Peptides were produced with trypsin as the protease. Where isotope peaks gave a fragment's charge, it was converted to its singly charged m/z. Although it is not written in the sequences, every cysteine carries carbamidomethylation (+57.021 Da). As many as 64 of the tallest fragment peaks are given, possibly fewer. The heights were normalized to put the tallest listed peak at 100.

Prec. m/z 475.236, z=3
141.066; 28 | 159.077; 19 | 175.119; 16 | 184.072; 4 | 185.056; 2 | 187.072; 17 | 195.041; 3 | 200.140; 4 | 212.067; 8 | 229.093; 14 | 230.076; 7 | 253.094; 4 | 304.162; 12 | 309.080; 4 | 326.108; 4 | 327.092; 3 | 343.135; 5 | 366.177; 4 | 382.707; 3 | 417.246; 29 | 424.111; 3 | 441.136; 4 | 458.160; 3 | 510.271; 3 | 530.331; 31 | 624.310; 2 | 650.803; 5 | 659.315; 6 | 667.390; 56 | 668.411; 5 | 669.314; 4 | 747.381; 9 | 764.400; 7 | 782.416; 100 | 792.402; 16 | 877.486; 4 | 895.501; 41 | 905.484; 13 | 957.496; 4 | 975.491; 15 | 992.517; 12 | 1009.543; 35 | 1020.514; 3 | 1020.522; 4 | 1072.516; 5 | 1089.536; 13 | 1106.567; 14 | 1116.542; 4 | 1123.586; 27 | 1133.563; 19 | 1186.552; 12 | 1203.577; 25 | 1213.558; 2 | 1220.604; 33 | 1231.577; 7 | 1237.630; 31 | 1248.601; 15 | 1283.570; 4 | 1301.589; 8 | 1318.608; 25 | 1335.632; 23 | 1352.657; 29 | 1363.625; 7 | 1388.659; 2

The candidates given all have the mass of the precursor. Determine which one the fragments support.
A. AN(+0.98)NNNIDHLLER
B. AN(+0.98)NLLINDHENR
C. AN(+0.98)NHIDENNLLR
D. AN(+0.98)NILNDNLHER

A = AN(+0.98)NNNIDHLLER. Tally of matched b and y ions: 12 for A, 5 for B, 5 for C and 6 for D.

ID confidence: good, 95%
Peak labels: a2 (159.077) | y1 (175.119) | b2 (187.072) | internal NN (229.093) | internal N(+0.98)N (230.076) | internal DH (253.094) | y2 (304.162) | internal NNN (343.135) | internal IDH (366.177) | y6-H2O²⁺ (382.707) | y3 (417.246) | y4 (530.331) | y5 (667.390) | y6-H2O (764.400) | y6 (782.416) | y7-H2O (877.486) | y7 (895.501) | y8-NH3 (992.517) | y8 (1009.543) | y9-NH3 (1106.567) | y9 (1123.586) | y10-NH3 (1220.604) | b11-H2O (1231.577) | y10 (1237.630) | y11-NH3 (1335.632) | y11 (1352.657)